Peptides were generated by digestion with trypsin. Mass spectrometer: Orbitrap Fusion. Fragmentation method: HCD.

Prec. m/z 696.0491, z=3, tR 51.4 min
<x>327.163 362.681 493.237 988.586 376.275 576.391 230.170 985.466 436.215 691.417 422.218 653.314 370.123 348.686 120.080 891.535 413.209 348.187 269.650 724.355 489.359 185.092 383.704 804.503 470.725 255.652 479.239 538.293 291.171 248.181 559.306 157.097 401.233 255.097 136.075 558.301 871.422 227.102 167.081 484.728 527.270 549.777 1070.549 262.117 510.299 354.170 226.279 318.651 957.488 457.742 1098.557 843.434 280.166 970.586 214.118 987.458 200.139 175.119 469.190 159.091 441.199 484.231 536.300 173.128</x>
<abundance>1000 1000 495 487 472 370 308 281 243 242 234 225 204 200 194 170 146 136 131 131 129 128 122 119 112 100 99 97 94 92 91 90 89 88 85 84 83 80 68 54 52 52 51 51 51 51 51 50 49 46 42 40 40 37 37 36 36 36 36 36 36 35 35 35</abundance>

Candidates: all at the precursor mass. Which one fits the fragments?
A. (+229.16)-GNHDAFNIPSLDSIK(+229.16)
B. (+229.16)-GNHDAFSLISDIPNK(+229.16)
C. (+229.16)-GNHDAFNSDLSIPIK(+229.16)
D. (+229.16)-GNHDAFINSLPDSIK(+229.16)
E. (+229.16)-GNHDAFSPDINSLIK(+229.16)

Answer: A
Matched b and y ions per candidate: 20 for A, 10 for B, 13 for C, 16 for D and 11 for E.

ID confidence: very strong
Marked peaks:
y(1) +K(+229.16)	376.275
y(2) +I	489.359
y(3) +S	576.391
y(4) +D	691.417
y(5) +L	804.503
y(6) +S	891.535
y(7) +P	988.586
b(2) +(+229.16)-GN	401.233
b(3) +H	538.293
b(3)++	269.650
b(4) +D	653.314
b(4)++	327.163
b(5) +A	724.355
b(5)++	362.681
b(6) +F	871.422
b(6)++	436.215
b(7) +N	985.466
b(7)++	493.237
b(8) +I	1098.557
b(8)++	549.777
b(4)-NH3++	318.651
b(5)-NH3++	354.170
b(7)-H2O++	484.231
b(7)-NH3++	484.728
a(3)	510.299
a(6)	843.434
a(8)	1070.549
internal-PS-CO	157.097
internal-PS-H2O	167.081
internal-PS	185.092
internal-FN	262.117
imm. F	120.080
cleaved tag	230.170